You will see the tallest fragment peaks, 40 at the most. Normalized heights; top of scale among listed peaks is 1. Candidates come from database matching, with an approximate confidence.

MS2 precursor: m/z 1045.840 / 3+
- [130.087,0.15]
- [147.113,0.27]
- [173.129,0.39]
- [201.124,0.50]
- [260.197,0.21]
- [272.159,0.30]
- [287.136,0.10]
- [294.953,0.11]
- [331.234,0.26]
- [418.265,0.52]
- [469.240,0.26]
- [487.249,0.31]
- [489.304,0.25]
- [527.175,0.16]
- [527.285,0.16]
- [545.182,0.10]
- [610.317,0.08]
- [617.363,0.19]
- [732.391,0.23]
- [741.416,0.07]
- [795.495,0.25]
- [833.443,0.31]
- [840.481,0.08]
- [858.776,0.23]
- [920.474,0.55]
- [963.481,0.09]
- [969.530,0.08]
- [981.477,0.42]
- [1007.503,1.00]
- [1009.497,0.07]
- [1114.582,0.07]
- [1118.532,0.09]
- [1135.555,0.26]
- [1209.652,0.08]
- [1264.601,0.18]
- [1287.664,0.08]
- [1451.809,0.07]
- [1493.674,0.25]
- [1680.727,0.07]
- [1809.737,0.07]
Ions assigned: 147.11: y1 +K, 260.20: y2 +I, 331.23: y3 +A, 418.27: y4 +S, 489.30: y5 +A, 617.36: y6 +Q, 732.39: y7 +D, 833.44: y8 +T, 920.47: y9 +S, 1007.50: y10 +S, 1135.56: y11 +Q, 1264.60: y12 +E, 1493.67: y14 +ND, 201.12: b2 +TV, 272.16: b3 +A, 487.25: b5 +SQ, 1114.58: b11, 130.09: y1-NH3, 1118.53: y11-NH3, 469.24: b5-H2O, 1209.65: b12-H2O, 173.13: a2, 287.14: int(ASQ), 527.29: int(PISTQ)
Top candidate: TVASQPISTQTLVEGENDEQSSTDQASAIK with an M+1 precursor
Estimated probability: 85%
Chemical formula: C128H212N36O55; Bonds covered: 17 of 29; Source protein: E3 ubiquitin-protein ligase UBR4 (UBR4, Q5T4S7); Protein positions: 205-234; Organism: Homo sapiens; Measured neutral mass: 3134.498 Da (M+1 peak); Order not shown by the fragments: T1-V2, S4-Q5, P6-T11, L12-E16, N17-D18

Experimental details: Material from Homo sapiens was analysed. Digestion of the proteins employed trypsin. Precursor fragmentation: HCD.